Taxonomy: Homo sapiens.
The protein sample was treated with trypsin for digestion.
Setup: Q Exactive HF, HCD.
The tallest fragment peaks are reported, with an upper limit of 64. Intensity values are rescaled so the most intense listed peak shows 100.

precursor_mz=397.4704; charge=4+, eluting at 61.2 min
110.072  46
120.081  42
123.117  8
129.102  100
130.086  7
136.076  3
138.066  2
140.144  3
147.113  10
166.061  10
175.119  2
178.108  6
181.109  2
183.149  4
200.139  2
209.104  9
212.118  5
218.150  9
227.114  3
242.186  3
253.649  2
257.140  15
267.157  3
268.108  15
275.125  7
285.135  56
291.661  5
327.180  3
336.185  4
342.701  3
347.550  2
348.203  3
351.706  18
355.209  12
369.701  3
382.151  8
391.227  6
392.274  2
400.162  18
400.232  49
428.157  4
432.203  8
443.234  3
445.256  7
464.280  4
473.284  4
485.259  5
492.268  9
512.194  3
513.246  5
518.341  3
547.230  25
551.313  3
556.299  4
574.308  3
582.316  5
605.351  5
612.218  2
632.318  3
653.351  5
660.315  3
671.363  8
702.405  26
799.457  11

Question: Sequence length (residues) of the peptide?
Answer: Peptide length = 13 residues.

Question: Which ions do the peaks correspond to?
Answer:
110.072  immonium H
120.081  immonium F
129.102  y1-H2O
130.086  y1-NH3
147.113  y1
178.108  y3++
181.109  int(HA-CO)
200.139  y2-H2O
209.104  int(HA)
218.150  y2
242.186  int(IK)
257.140  a2
267.157  y7+++
275.125  int(HH)
285.135  b2
347.550  y9+++
348.203  int(PLH)
351.706  y6++
355.209  y3
400.162  int(HFD)
400.232  y7++
432.203  b3
443.234  b7++
445.256  int(PPLH)
464.280  y8++
485.259  int(PLHH)
492.268  y4
513.246  int(HFDI)
547.230  b4
556.299  int(PLHHA)
582.316  int(PPLHH)
605.351  y5
632.318  a5
653.351  int(PPLHHA)
660.315  b5
702.405  y6
799.457  y7

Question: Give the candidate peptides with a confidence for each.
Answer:
1. FHFDIKPPLHHAK | 0.99

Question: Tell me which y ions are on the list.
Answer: y1, y2, y3, y4, y5, y6, y7, y8 and y9.